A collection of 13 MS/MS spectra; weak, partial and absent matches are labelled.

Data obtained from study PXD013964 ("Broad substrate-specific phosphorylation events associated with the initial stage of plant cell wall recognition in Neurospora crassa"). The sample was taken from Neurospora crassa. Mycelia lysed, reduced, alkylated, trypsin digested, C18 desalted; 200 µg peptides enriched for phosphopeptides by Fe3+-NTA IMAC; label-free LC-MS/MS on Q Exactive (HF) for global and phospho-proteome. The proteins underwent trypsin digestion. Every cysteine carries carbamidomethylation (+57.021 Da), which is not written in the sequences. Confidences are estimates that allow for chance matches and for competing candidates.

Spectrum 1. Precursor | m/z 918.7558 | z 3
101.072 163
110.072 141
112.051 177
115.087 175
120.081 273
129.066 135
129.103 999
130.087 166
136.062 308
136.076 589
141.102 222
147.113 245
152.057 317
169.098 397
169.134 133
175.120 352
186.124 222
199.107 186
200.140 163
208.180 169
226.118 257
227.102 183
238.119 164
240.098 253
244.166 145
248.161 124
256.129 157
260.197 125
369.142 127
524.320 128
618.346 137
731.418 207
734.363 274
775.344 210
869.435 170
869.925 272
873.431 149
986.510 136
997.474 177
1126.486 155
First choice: QQEQEQKEDVPASTALS(ph)ADGDSVLK with an M+1 precursor
Assignment confidence: 0.55
Other candidates: none in contention
Marked peaks:
101.07 → a1
129.10 → y1-H2O
130.09 → y1-NH3
147.11 → y1
240.10 → b2-NH3
260.20 → y2
369.14 → b3-NH3
618.35 → y6
873.43 → y9-H3PO4
986.51 → y10-H3PO4
1126.49 → b9-NH3

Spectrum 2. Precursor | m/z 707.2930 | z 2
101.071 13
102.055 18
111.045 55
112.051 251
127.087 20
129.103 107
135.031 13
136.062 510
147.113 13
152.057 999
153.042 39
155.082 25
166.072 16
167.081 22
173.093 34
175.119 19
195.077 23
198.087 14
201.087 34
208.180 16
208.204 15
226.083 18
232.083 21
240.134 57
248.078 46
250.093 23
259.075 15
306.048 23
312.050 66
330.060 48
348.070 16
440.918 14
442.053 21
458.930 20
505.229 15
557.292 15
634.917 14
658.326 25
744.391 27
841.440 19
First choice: EM(ox)QS(ph)PPPSATGSK with an M+1 precursor
Assignment confidence: 0.50
Other candidates: none in contention
Marked peaks:
101.07 → immonium Q
102.06 → a1
129.10 → y1-H2O
147.11 → y1
259.08 → b2-H2O
744.39 → y8
841.44 → y9

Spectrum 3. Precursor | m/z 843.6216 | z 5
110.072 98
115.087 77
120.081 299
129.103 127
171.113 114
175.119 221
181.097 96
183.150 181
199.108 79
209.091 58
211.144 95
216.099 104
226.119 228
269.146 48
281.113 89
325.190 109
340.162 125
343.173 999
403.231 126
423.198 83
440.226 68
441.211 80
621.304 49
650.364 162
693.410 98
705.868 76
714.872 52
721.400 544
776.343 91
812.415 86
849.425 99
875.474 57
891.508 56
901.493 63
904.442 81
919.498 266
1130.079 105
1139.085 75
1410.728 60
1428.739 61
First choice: RADPPIAPTPQNT(ph)PLNTAPISSHAQQPGVASIKEEDLDR with an M+2 precursor
Assignment confidence: 0.45
Other candidates: RADPPIAPTPQNTPLNTAPISS(ph)HAQQPGVASIKEEDLDR with an M+2 precursor (0.10); RADPPIAPTPQNTPLNTAPIS(ph)SHAQQPGVASIKEEDLDR with an M+2 precursor (0.10); RADPPIAPTPQNTPLNTAPISSHAQQPGVAS(ph)IKEEDLDR with an M+2 precursor (0.10)
Marked peaks under the best match:
110.07 → immonium H
171.11 → internal-VA
175.12 → y1
181.10 → internal-PT-H2O
183.15 → internal-PI-CO
199.11 → internal-PT
211.14 → internal-PI
216.10 → internal-NT
226.12 → internal-PQ
269.15 → b5²⁺
325.19 → internal-PLN
340.16 → internal-PQN
343.17 → b3
403.23 → y3
423.20 → b4-NH3
440.23 → b4
441.21 → internal-TPQN
650.36 → b6
693.41 → a7
705.87 → y13-H2O²⁺
714.87 → y13²⁺
721.40 → b7
776.34 → y6
891.51 → a9
901.49 → b9-H2O
904.44 → y7
919.50 → b9
1130.08 → y21-H2O²⁺
1139.09 → y21²⁺
1410.73 → y13-H2O
1428.74 → y13

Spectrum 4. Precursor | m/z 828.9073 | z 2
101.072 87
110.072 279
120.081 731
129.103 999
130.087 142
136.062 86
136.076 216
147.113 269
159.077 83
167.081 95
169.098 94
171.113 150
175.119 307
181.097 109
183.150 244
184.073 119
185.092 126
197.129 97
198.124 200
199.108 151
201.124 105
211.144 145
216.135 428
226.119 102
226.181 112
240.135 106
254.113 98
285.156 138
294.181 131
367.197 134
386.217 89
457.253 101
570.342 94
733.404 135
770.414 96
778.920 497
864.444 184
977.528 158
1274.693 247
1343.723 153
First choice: SKS(ph)PSLLMYLAGGRP
Assignment confidence: 0.98
Other candidates: none in contention
Marked peaks:
136.08 → immonium Y
198.12 → b2-H2O
199.11 → b2-NH3
216.14 → b2
285.16 → b3-H3PO4
386.22 → y4
457.25 → y5
570.34 → y6
733.40 → y7
864.44 → y8
977.53 → y9
1274.69 → y12
1343.72 → y13-H3PO4

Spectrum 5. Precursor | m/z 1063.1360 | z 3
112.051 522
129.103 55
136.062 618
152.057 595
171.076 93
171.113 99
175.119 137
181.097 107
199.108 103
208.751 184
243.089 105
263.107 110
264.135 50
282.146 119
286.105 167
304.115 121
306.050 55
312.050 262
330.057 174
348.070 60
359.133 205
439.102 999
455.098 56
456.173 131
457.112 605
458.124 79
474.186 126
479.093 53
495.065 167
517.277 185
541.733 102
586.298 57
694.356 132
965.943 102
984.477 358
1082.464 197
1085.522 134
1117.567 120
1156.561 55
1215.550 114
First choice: STDSTPAPTESTTSQPTTAAATPTAES(ph)GPSTR with an M+1 precursor
Assignment confidence: 0.85
Other candidates: none in contention
Marked peaks:
171.08 → b2-H2O
175.12 → y1
286.11 → b3-H2O
304.12 → b3
474.19 → b5-H2O
517.28 → y5
541.73 → y10²⁺
586.30 → y6-H3PO4
984.48 → y10-H3PO4
1082.46 → y10
1085.52 → y11-H3PO4
1156.56 → y12-H3PO4
1215.55 → y24²⁺

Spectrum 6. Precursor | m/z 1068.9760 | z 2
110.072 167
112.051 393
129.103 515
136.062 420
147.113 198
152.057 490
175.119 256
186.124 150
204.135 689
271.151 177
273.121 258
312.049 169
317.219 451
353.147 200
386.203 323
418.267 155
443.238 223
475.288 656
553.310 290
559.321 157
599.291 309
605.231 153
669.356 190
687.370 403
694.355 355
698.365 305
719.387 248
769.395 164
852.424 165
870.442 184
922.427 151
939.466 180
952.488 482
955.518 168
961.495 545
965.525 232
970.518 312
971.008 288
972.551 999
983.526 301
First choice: RNTASS(ph)VATLS(ph)SNPDGTLGK with an M+1 precursor
Assignment confidence: 0.55
Other candidates: RNTAS(ph)SVATLS(ph)SNPDGTLGK with an M+1 precursor (0.20); RNTASS(ph)VATLSS(ph)NPDGTLGK with an M+1 precursor (0.10); RNTAS(ph)SVATLSS(ph)NPDGTLGK with an M+1 precursor (0.05)
Marked peaks under the best match:
129.10 → y1-H2O
147.11 → y1
186.12 → y2-H2O
204.14 → y2
271.15 → b2
317.22 → y3
418.27 → y4
443.24 → b4
475.29 → y5
599.29 → b6-H3PO4
669.36 → y7-H2O
687.37 → y7
698.37 → b7-H3PO4
769.40 → b8-H3PO4
870.44 → b9-H3PO4
983.53 → b10-H3PO4

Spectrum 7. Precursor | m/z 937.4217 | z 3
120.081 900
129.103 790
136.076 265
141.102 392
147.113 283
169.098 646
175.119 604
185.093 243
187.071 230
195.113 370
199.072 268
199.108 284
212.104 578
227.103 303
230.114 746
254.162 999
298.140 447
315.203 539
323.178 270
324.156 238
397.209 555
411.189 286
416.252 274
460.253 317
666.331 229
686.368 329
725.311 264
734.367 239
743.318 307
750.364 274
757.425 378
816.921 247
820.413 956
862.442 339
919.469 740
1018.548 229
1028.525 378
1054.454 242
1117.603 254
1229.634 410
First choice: RPSGGS(ph)MMGQTPPESPNVGPVMGTTTR with an M+1 precursor
Assignment confidence: 0.40
Other candidates: RPS(ph)GGSMMGQTPPESPNVGPVMGTTTR with an M+1 precursor (0.25); RPSGGSMMGQT(ph)PPESPNVGPVMGTTTR with an M+1 precursor (0.20)
Marked peaks under the best match:
175.12 → y1
254.16 → b2
323.18 → b3-H2O
324.16 → internal-PPE
411.19 → internal-PPES
460.25 → y4-H2O
666.33 → y6
820.41 → y16²⁺
862.44 → y8
919.47 → y9
1018.55 → y10
1229.63 → y12

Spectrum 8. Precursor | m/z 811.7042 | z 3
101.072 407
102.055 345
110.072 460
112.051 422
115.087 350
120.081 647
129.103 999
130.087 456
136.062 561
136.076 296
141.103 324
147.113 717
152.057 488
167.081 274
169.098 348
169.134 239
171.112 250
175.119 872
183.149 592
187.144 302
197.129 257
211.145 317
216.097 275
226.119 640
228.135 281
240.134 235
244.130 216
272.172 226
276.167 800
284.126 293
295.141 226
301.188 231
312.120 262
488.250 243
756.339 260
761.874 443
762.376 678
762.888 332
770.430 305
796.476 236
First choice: none found

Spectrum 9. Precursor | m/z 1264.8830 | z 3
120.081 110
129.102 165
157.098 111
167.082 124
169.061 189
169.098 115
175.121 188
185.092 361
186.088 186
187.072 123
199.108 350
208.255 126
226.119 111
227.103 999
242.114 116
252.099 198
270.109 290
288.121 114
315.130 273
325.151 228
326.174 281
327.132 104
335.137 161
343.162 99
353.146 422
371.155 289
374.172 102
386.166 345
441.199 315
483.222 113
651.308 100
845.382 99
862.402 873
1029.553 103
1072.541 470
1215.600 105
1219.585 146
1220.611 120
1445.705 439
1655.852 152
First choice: EGTTPEVDNSAAATDAEDHGS(ph)PLPEFPIPNSNSSTR with an M+2 precursor
Assignment confidence: 0.65
Other candidates: EGTTPEVDNS(ph)AAATDAEDHGSPLPEFPIPNSNSSTR with an M+2 precursor (0.10); EGTTPEVDNSAAAT(ph)DAEDHGSPLPEFPIPNSNSSTR with an M+2 precursor (0.10)
Marked peaks under the best match:
120.08 → immonium F
169.06 → b2-H2O
175.12 → y1
187.07 → b2
270.11 → b3-H2O
288.12 → b3
326.17 → internal-PEV
371.16 → b4-H2O
374.17 → y7-H2O²⁺
441.20 → internal-PEVD
651.31 → y6
845.38 → y8-NH3
862.40 → y8
1072.54 → y10
1445.71 → y13
1655.85 → y15

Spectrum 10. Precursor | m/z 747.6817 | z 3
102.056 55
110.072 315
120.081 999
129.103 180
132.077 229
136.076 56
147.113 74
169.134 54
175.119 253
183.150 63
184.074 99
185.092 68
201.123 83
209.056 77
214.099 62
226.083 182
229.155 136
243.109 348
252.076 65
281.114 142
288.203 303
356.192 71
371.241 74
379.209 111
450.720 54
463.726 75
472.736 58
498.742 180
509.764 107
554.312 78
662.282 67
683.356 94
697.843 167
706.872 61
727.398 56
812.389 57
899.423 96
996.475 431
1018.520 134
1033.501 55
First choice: LQHPS(ph)AASTSALPSEEHELR with an M+1 precursor
Assignment confidence: 0.30
Other candidates: LQHPSAASTS(ph)ALPSEEHELR with an M+1 precursor (0.25); LQHPSAAS(ph)TSALPSEEHELR with an M+1 precursor (0.20); LQHPSAAST(ph)SALPSEEHELR with an M+1 precursor (0.15)
Marked peaks under the best match:
102.06 → immonium E
110.07 → immonium H
175.12 → y1
288.20 → y2
379.21 → b3
498.74 → y8²⁺
812.39 → y6
899.42 → y7
996.48 → y8
1033.50 → b11-H3PO4

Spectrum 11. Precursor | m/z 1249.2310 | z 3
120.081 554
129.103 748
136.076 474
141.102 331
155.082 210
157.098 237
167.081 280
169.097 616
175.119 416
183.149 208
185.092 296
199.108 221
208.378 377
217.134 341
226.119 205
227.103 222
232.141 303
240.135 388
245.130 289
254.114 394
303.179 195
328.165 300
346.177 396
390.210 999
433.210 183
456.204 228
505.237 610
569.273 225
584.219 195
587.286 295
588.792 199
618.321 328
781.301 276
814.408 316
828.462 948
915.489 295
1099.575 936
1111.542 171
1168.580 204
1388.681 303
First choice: ATSPFTPTSPFSYGGYSPSSPAAGYS(ph)PSSPLLDSAGR with an M+1 precursor
Assignment confidence: 0.90
Other candidates: none in contention
Marked peaks:
120.08 → immonium F
136.08 → immonium Y
141.10 → internal-PA-CO
155.08 → b2-H2O
157.10 → internal-SP-CO
167.08 → internal-SP-H2O
169.10 → internal-PA
175.12 → y1
185.09 → internal-SP
199.11 → internal-TP
217.13 → internal-PF-CO
232.14 → y2
240.14 → internal-PAA
245.13 → internal-PF
303.18 → y3
328.17 → internal-PFT-H2O
346.18 → internal-PFT
390.21 → y4
433.21 → internal-TSPF
505.24 → y5
587.29 → b6-H2O
618.32 → y6
814.41 → y17-H3PO4²⁺
828.46 → y8
915.49 → y9
1099.58 → y11
1388.68 → y14-H3PO4

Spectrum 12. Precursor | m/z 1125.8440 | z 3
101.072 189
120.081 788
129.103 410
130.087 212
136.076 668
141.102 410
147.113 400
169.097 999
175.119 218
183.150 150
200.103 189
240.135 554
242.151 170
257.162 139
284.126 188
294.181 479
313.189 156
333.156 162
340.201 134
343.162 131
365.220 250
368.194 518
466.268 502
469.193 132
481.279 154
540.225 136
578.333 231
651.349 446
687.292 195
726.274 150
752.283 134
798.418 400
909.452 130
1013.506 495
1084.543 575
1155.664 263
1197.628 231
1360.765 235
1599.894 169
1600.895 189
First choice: APS(ph)GNM(ox)FGQYGNFINDPAAQLASQFGQTAFK with an M+2 precursor
Assignment confidence: 0.65
Other candidates: APSGNM(ox)FGQY(ph)GNFINDPAAQLASQFGQTAFK with an M+2 precursor (0.10); APS(ph)GNMFGQYGNFINDP(ox)AAQLASQFGQTAFK with an M+2 precursor (0.05)
Marked peaks under the best match:
101.07 → immonium Q
120.08 → immonium F
129.10 → y1-H2O
130.09 → y1-NH3
136.08 → immonium Y
141.10 → a2
147.11 → y1
169.10 → b2
200.10 → internal-AQ
240.14 → internal-PAA
242.15 → internal-QL
284.13 → internal-DPA
294.18 → y2
313.19 → internal-AQL
333.16 → internal-FGQ
343.16 → internal-IND
365.22 → y3
368.19 → internal-PAAQ
466.27 → y4
481.28 → internal-PAAQL
651.35 → y6
798.42 → y7
909.45 → y8-NH3
1013.51 → y9
1084.54 → y10
1197.63 → y11

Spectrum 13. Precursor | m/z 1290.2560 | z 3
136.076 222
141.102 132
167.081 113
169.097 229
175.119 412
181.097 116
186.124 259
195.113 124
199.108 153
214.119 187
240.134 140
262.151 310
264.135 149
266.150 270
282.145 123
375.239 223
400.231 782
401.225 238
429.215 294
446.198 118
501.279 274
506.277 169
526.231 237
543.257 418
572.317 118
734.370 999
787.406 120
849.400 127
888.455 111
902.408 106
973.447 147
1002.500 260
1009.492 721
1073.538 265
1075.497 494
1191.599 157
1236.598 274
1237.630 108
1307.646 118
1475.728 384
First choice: YGAPTS(ph)PTYAPTPTTYTPPAYNPAAYANTNTATPQR with an M+1 precursor
Assignment confidence: 0.40
Other candidates: YGAPTSPTYAPT(ph)PTTYTPPAYNPAAYANTNTATPQR with an M+1 precursor (0.15); YGAPTSPT(ph)YAPTPTTYTPPAYNPAAYANTNTATPQR with an M+1 precursor (0.05); YGAPTSPTYAPTPTTY(ph)TPPAYNPAAYANTNTATPQR with an M+1 precursor (0.05)
Marked peaks under the best match:
136.08 → immonium Y
141.10 → internal-AP-CO
169.10 → internal-AP
175.12 → y1
181.10 → internal-PT-H2O
195.11 → internal-PP
199.11 → internal-PT
240.13 → internal-PAA
264.14 → a3
266.15 → internal-PPA
400.23 → y3
429.22 → internal-PPAY
501.28 → y4
543.26 → internal-PPAYN
572.32 → y5
787.41 → y7
888.46 → y8
1002.50 → y9
1009.49 → y19²⁺
1073.54 → y10
1236.60 → y11
1307.65 → y12
1475.73 → y14